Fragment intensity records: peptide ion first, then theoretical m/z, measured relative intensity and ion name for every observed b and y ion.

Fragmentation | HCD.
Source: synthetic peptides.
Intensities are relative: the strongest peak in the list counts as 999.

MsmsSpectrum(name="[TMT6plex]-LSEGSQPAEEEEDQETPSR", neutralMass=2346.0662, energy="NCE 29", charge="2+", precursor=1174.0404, mz_array=[1516.640,831.441,717.353,1630.728,343.254,559.329,460.251,359.204,1788.752,703.382,1128.573,1219.507,430.286,1090.465,1257.616,1887.829,961.422,999.531,1386.659,1515.701,1988.877,616.350,1348.550,1917.794,175.119,1419.587,1644.698,1731.730,589.294,1758.787,928.494,758.824], intensity_array=[999,949,929,529,390,360,300,250,240,210,210,180,170,150,150,150,140,130,120,120,120,110,100,90,80,70,70,70,50,50,30,20], ann=["y13","b6","y6","b13","b1","b3","y4","y3","y16","b5","b9","y10","b2","y9","b10","b15","y8","b8","b11","b12","b16","b4","y11","y17","y1","y12","y14","y15","y5","b14","b7","y13(2+)"])

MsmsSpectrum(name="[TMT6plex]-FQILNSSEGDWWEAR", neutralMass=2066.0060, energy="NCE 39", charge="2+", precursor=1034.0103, mz_array=[747.357,505.297,377.239,246.156,618.381,175.119,731.465,1320.663,1449.639,919.406,1336.555,845.508,1222.512,375.199,932.540,561.278,1135.480,1562.723,1148.615,1019.572,1690.782,1048.448,1506.743,1205.636], intensity_array=[999,969,490,440,440,310,270,270,200,170,150,140,110,80,80,70,60,60,50,40,40,30,30,20], ann=["y5","b2","b1","y2","b3","y1","b4","b10","y12","y7","y11","b5","y10","y3","b6","y4","y9","y13","b8","b7","y14","y8","b11","b9"])

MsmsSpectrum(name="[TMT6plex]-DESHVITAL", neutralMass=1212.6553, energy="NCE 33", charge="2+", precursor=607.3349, mz_array=[349.669,399.203,698.331,455.745,506.269,797.399,541.788,561.272,910.483,203.139,304.187,474.240,417.271,132.102,345.197], intensity_array=[999,909,280,270,180,150,100,60,50,40,40,30,20,10,10], ann=["b4(2+)","b5(2+)","b4","b6(2+)","b7(2+)","b5","b8(2+)","b3","b6","y2","y3","b2","y4","y1","b1"])

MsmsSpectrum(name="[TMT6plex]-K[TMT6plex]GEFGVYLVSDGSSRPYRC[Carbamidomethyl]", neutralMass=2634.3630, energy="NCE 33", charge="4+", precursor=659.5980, mz_array=[491.730,620.361,676.903,538.829,179.048,387.250,595.266,489.295,726.437,642.294,681.042,698.836,780.367,294.218,460.784,858.412,931.946], intensity_array=[999,484,363,272,151,121,121,91,91,61,61,61,61,30,30,30,30], ann=["y8(2+)","b7(2+)","b8(2+)","b6(2+)","y1","b3(2+)","y4","b5(2+)","b9(2+)","y11(2+)","b15(3+)","y12(2+)","y13(2+)","b1(2+)","b4(2+)","y15(2+)","y16(2+)"])